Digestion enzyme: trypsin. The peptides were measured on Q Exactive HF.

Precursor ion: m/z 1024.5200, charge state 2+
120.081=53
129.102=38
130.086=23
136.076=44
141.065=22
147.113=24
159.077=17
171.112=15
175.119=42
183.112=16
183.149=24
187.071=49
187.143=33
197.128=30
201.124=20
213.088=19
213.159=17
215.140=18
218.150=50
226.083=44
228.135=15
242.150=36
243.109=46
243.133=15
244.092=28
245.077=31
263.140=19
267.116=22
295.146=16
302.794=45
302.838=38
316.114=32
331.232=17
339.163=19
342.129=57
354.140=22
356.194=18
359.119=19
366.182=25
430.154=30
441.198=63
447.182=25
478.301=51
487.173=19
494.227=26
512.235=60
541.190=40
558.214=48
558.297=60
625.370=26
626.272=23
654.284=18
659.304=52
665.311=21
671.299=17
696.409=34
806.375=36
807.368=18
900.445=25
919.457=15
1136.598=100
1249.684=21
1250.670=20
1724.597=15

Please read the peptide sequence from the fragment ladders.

Precursor record: m/z 1024.5200 | charge 2+ | neutral mass 2047.025 Da.

Starting from water plus a proton (19.018), the y series reads from the C-terminus:
y1 147.113: +128.095 = K
y2 218.150: +71.037 = A
y3 331.232: +113.082 = L/I
y4 478.301: +147.069 = F
y5 625.370: +147.069 = F
y6 696.409: +71.039 = A
y? 1136.598: +440.189 = a gap of unknown composition
y? 1249.684: +113.086 = L/I
Gap between the last y ion and the whole peptide (MH+): 798.35 = a gap of unknown composition

b series from the N-terminal end, starting value H+ (1.007):
b? 187.071: +186.064 = a gap that could be W, or A + D, or E + G
b? 316.114: +129.043 = E
b? 430.154: +114.040 = N
b? 558.214: +128.060 = Q
b? 671.299: +113.085 = L/I

The complement of y 1249.684 lies 128.06 from b 671.299: Q

Partial sequence: <gap 186.064>ENQLQL<gap 440.189>AFFLAK. L = Leu or Ile.

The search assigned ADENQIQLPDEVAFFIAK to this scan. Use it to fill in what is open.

Gap 186.064 -> AD (186.064)
Gap 440.189 -> PDEV (440.191)
Peptide mass: 2047.026 Da (calculated).

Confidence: almost certain
Peak identities: 120.081 = imm. F | 129.102 = y1-H2O | 130.086 = y1-NH3 | 147.113 = y1 | 159.077 = a2 | 187.071 = b2 | 201.124 = y2-NH3 | 218.150 = y2 | 316.114 = b3 | 331.232 = y3 | 342.129 = internal PDE | 356.194 = internal NQI | 359.119 = internal DEN | 366.182 = internal AFF | 430.154 = b4 | 441.198 = internal PDEV | 478.301 = y4 | 512.235 = internal PDEVA | 541.190 = b5-NH3 | 558.214 = b5 | 625.370 = y5 | 659.304 = internal PDEVAF | 671.299 = b6 | 696.409 = y6 | 1136.598 = y10 | 1249.684 = y11